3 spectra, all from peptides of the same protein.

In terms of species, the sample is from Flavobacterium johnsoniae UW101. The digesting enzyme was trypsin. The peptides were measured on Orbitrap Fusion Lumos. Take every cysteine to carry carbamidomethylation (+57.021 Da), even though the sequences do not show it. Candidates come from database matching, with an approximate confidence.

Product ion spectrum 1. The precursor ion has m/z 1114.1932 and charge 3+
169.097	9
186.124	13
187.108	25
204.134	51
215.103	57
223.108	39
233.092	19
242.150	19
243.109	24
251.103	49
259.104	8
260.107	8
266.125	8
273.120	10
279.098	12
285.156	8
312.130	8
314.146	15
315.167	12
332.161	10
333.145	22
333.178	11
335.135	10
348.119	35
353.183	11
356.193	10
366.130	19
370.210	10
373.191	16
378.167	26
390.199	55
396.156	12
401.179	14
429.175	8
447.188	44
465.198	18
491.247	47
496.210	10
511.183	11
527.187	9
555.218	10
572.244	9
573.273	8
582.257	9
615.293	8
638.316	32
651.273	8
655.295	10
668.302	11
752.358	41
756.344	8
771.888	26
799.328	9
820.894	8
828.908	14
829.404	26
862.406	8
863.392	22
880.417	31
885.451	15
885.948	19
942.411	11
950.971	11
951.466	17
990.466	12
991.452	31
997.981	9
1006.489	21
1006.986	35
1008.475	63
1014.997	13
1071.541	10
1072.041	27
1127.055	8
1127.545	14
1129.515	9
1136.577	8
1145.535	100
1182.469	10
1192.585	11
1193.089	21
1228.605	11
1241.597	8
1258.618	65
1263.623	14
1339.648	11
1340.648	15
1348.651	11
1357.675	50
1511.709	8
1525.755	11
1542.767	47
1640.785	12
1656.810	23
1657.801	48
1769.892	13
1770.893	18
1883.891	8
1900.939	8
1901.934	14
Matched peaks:
204.134	y2
333.178	y3
390.199	y4
491.247	y5
638.316	y6
752.358	y7
880.417	y8
1008.475	y9
1145.535	y10
573.273	y10 2+
1258.618	y11
1357.675	y12
1542.767	y14
771.888	y14 2+
1656.810	y15
828.908	y15 2+
1769.892	y16
885.451	y16 2+
1900.939	y17
950.971	y17 2+
1014.997	y18 2+
1071.541	y19 2+
1192.585	y21 2+
215.103	b2
378.167	b3
465.198	b4
799.328	b7
186.124	y2-H2O
315.167	y3-H2O
862.406	y8-H2O
863.392	y8-NH3
990.466	y9-H2O
991.452	y9-NH3
1241.597	y11-NH3
1006.489	y18-NH3 2+
1127.055	y20-NH3 2+
1348.651	y25-NH3 2+
447.188	b4-H2O
1182.469	b11-NH3
187.108	a2
223.108	int YS-CO
233.092	int YS-H2O
242.150	int QI
243.109	int NQ
251.103	int YS
259.104	int GNS
260.107	int QM
266.125	int HQ
273.120	int NSA
279.098	int DY
285.156	int LNG
314.146	int ANQ
335.135	int YGN
348.119	int DYS-H2O
356.193	int NQI
366.130	int DYS
370.210	int QIQ
373.191	int IQM
401.179	int SANQ
829.404	y15 2+ isotope
885.948	y16 2+ isotope
951.466	y17 2+ isotope
1006.986	y18-NH3 2+ isotope
1193.089	y21 2+ isotope
1770.893	y16 isotope
1901.934	y17 isotope
Best hit: VDYSYGNSANQIQMLNGQVLHQQNFTGEGK
How sure: 0.99
Other contenders: none close

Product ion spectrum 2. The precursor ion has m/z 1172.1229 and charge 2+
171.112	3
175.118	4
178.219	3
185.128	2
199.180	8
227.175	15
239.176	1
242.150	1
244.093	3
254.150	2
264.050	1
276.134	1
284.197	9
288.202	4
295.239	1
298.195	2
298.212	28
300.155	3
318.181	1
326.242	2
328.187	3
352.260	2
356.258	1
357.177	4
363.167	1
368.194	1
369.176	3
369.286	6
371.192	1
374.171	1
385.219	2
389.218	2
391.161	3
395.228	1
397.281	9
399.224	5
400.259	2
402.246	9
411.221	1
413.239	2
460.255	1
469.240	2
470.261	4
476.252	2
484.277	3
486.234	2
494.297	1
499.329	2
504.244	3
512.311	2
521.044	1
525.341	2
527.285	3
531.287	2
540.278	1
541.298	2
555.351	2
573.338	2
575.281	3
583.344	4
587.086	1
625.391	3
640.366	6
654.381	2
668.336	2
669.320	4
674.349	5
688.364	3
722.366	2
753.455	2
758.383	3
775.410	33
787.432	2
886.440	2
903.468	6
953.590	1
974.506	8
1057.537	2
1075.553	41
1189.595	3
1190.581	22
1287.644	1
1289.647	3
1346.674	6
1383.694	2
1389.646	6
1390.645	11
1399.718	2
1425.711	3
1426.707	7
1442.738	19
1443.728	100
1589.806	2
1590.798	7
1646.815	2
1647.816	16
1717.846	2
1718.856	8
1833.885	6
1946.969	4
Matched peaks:
175.118	y1
288.202	y2
402.246	y3
531.287	y4
775.410	y6
903.468	y7
974.506	y8
1075.553	y9
1190.581	y10
1289.647	y11
1346.674	y12
1443.728	y13
722.366	y13 2+
1590.798	y14
1647.816	y15
1718.856	y16
1833.885	y17
1946.969	y18
227.175	b2
298.212	b3
397.281	b4
625.391	b6
753.455	b8
385.219	y3-NH3
758.383	y6-NH3
886.440	y7-NH3
1057.537	y9-H2O
1425.711	y13-H2O
1426.707	y13-NH3
199.180	a2
369.286	a4
171.112	int AV
185.128	int IA
244.093	int EN
254.150	int PGV
276.134	int AGF
284.197	int IAV
300.155	int LDA
328.187	int VLD
357.177	int ENL
369.176	int PGVN(+0.98)
374.171	int PFE
391.161	int FEN
399.224	int AVLD
504.244	int FENL
Best hit: IIAVLDAGFPGVN(+0.98)TAQPFENLR
How sure: 0.99
Other contenders: none close

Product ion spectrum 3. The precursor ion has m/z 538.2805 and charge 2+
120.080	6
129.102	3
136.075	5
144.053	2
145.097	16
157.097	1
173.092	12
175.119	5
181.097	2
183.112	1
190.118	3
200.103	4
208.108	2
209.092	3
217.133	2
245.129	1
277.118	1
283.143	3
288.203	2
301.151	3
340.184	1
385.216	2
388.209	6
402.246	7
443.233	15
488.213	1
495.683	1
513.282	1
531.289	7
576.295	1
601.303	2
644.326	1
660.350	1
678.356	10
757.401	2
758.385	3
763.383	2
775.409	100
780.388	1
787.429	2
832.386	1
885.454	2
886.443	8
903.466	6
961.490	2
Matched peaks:
175.119	y1
288.203	y2
402.246	y3
531.289	y4
678.356	y5
775.409	y6
388.209	y6 2+
903.466	y7
173.092	b2
301.151	b3
385.216	y3-NH3
513.282	y4-H2O
660.350	y5-H2O
757.401	y6-H2O
758.385	y6-NH3
885.454	y7-H2O
886.443	y7-NH3
443.233	y7-H2O 2+
283.143	b3-H2O
145.097	a2
200.103	int AQ
217.133	int PF-CO
245.129	int PF
277.118	int FE
488.213	int PFEN
120.080	imm(F)
Best hit: TAQPFENLR
How sure: 0.99
Other contenders: none close

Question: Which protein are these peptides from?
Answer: Peptidase S8 and S53, subtilisin, kexin, sedolisin (Fjoh_2389, A5FHB0).

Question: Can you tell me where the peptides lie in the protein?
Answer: VDYSYGNSANQIQMLNGQVLHQQNFTGEGK (142-171), IIAVLDAGFPGVNTAQPFENLR (172-193), TAQPFENLR (185-193).

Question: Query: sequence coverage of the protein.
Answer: 52 of 533 residues (10%).